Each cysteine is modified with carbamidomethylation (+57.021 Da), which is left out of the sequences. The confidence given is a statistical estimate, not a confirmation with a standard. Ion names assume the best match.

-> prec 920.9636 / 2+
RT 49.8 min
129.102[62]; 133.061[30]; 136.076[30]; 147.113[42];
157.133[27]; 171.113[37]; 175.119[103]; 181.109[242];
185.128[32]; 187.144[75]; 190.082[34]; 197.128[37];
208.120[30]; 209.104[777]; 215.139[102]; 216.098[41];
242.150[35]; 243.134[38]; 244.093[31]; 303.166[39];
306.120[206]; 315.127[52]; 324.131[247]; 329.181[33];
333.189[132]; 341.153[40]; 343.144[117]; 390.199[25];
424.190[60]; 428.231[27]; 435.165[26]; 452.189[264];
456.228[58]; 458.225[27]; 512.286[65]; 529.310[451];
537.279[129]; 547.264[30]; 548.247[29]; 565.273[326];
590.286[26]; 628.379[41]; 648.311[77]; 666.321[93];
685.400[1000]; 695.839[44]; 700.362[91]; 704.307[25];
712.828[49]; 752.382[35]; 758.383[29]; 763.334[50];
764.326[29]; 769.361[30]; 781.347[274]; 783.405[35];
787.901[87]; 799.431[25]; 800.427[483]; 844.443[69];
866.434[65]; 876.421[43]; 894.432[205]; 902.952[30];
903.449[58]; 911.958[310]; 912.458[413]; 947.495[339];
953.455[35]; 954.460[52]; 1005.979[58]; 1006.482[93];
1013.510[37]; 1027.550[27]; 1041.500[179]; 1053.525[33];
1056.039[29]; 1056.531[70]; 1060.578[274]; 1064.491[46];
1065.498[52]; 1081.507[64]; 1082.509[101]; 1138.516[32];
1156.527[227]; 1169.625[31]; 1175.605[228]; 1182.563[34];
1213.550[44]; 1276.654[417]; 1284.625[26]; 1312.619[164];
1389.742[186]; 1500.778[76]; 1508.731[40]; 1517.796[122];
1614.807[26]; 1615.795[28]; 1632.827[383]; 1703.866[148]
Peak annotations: 175.12 y1, 333.19 y3, 529.31 y5, 628.38 y6, 685.40 y7, 800.43 y8, 947.50 y9, 1060.58 y10, 1175.61 y11, 1276.65 y12, 1389.74 y13, 1517.80 y14, 1632.83 y15, 1703.87 y16, 209.10 b2, 324.13 b3, 452.19 b4, 565.27 b5, 666.32 b6, 781.35 b7, 894.43 b8, 1041.50 b9, 1156.53 b10, 1213.55 b11, 1312.62 b12, 1508.73 b14, 512.29 y5-NH3, 1500.78 y14-NH3, 1614.81 y15-H2O, 1615.80 y15-NH3, 306.12 b3-H2O, 435.17 b4-NH3, 547.26 b5-H2O, 548.25 b5-NH3, 648.31 b6-H2O, 763.33 b7-H2O, 764.33 b7-NH3, 876.42 b8-H2O, 1138.52 b10-H2O, 181.11 a2, 424.19 a4, 537.28 a5, 866.43 a8, 1013.51 a9, 1284.63 a12, 911.96 precursor-H2O++, 912.46 precursor-NH3++, 187.14 int. LT-CO, 197.13 int. VP, 215.14 int. LT, 216.10 int. DQ-CO, 242.15 int. QL, 244.09 int. DQ, 315.13 int. ADQ, 458.23 int. DQLT
Peptide: HADQLTDLFN[+0.9840]GVPVGTR (99%)
Mods: deamidation on N10
Molecular formula: C80H125N23O27
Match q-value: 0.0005
Source protein: Acetylglutamate kinase (argB, Q7MYD7)
Protein's organism: Photorhabdus laumondii
Measured neutral mass: 1839.913 Da

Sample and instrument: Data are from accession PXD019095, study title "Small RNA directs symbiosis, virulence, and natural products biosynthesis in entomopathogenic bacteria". The sample analysed here came from Photorhabdus laumondii. Enzyme used for proteolysis: trypsin. Which instrument? Q Exactive.